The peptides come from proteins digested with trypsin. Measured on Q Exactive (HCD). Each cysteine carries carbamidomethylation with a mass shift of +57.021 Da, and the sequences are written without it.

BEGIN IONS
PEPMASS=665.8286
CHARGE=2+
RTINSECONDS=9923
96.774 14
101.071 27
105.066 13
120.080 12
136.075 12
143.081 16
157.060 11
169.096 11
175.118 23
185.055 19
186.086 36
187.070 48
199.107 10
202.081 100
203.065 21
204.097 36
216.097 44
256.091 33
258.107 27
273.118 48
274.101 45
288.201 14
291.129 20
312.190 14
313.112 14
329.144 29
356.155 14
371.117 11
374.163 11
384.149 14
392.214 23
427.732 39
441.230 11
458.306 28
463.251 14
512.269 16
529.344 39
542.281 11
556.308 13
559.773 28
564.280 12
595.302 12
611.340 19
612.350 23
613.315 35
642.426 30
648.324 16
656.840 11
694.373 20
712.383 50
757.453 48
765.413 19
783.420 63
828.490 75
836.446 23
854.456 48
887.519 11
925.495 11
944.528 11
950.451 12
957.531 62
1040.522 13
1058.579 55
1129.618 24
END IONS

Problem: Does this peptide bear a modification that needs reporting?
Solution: Negative.

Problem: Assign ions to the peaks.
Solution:
| m/z | ion |
|---|---|
| 101.07 | imm Q |
| 186.09 | y2-18 |
| 187.07 | y2-17 |
| 199.11 | b2 |
| 204.10 | y2 |
| 258.11 | internal AAD |
| 273.12 | y3-18 |
| 274.10 | y3-17 |
| 291.13 | y3 |
| 312.19 | b3 |
| 329.14 | internal AAAD |
| 441.23 | internal PLTE |
| 512.27 | internal PLTEA |
| 542.28 | b5 |
| 595.30 | b6-18 |
| 611.34 | internal PLTEAV |
| 613.32 | b6 |
| 694.37 | b7-18 |
| 712.38 | b7 |
| 765.41 | b8-18 |
| 783.42 | b8 |
| 836.45 | b9-18 |
| 854.46 | b9 |
| 925.50 | b10 |
| 1040.52 | b11 |

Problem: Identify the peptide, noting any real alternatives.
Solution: TPLTEAVAAADSQG (confidence 99%)